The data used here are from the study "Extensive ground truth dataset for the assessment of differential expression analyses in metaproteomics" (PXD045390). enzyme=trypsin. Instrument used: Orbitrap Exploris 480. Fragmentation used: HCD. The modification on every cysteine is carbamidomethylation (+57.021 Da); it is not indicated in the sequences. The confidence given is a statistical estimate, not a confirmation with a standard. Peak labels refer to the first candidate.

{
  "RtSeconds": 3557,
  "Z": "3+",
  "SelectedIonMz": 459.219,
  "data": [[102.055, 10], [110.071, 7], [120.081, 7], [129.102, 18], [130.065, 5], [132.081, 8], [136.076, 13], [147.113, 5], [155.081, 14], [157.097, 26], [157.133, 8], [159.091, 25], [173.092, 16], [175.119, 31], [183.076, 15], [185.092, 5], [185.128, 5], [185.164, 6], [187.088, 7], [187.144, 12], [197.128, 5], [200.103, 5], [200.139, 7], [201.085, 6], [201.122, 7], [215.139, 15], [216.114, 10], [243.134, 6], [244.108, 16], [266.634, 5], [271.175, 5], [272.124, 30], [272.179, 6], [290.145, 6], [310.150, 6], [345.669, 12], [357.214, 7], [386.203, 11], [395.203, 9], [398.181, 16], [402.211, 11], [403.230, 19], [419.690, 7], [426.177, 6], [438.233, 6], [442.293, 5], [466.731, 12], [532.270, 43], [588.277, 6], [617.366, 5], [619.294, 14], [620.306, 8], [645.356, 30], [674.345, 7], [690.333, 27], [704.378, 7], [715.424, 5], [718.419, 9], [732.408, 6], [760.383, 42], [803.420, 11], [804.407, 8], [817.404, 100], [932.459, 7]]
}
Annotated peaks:
175.119 → y1 +R
395.203 → y3 +GY
266.634 → y4²⁺ +H
619.294 → y5 +S
310.150 → y5²⁺
690.333 → y6 +A
345.669 → y6²⁺
803.420 → y7 +I
402.211 → y7²⁺
932.459 → y8 +E
466.731 → y8²⁺
588.277 → y10²⁺ +GW
201.085 → b2 +EA
183.076 → b2-H2O
426.177 → b4-H2O
102.055 → a1
173.092 → a2
110.071 → imm. H
136.076 → imm. Y
159.091 → imm. W
Top hit: EAGWEIASHGYR
Match probability: 0.99
Elemental formula: C61H86N18O19
Theoretical neutral mass: 1374.6317 Da
Explained intensity: 30%
Bonds covered: 8 of 11
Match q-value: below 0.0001
Observed mass: 1374.635 Da
Residues whose order the peaks leave open: E1-A2, G3-W4, G10-Y11
Probably co-isolated: VGDLELDR, charge 2, m/z 458.74; its peaks: b2 157.097, b3 272.124, y2 290.145, y3 403.230, y4 532.270, y5 645.356, y6 760.383, y7 817.404